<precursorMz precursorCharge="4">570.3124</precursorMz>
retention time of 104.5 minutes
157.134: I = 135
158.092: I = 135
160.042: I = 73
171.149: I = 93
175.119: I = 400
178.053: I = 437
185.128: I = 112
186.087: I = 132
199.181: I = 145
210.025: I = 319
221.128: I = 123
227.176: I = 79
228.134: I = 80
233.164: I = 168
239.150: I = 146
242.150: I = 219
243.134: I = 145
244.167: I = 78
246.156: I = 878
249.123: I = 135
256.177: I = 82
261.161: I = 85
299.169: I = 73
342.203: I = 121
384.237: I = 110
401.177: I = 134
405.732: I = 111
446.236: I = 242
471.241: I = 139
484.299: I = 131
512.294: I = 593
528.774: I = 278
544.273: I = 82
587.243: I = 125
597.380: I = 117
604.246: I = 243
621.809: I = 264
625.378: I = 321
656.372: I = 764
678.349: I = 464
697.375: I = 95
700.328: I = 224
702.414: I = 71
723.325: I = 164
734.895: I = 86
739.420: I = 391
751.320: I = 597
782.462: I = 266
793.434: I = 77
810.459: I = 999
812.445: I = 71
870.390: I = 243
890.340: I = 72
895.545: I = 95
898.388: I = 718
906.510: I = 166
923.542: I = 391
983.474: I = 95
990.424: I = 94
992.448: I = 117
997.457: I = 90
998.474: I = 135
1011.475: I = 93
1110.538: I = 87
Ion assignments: y1 +R = 175.119 | y2 +A = 246.156 | y4 +AE = 446.236 | y6 +PL = 656.372 | y9^2 +ERD = 528.774 | y11^2 +AD = 621.809 | y12^2 +L = 678.349 | y13^2 +L = 734.895 | b2 +VR = 256.177 | b3 +Q = 384.237 | b4 +Q = 512.294 | b5 +L = 625.378 | b6 +N = 739.420 | b7 +A = 810.459 | b7^2 = 405.732 | b8 +L = 923.542 | y1-NH3 = 158.092 | b2-NH3 = 239.150 | b7-NH3 = 793.434 | b8-NH3 = 906.510 | a4 = 484.299 | a5 = 597.380 | a7 = 782.462 | a8 = 895.545 | int AL-CO = 157.134 | int AL = 185.128 | int NA = 186.087 | int LL-CO = 199.181 | int LL = 227.176 | int LN = 228.134 | int QL = 242.150 | int LNA = 299.169 | int DER = 401.177
Plausible peptides:
  VRQQLNALLADERDPLAEAR	99%
Mods: none
Precursor error: +0.7 ppm
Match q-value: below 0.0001
Protein: Ribosomal protein S8 (LtaPh_1808100, A0A640KDX6)
Taxon: Leishmania tarentolae
Neutral mass: 2277.220 Da

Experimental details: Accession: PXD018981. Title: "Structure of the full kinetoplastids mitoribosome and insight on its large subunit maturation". Species listed for the study: Leishmania tarentolae and Trypanosoma cruzi cruzi. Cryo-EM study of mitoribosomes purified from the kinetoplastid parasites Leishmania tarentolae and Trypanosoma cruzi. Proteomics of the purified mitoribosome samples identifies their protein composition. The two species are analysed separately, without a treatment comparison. The sample was digested using trypsin. Instrument and fragmentation method: Q Exactive, HCD.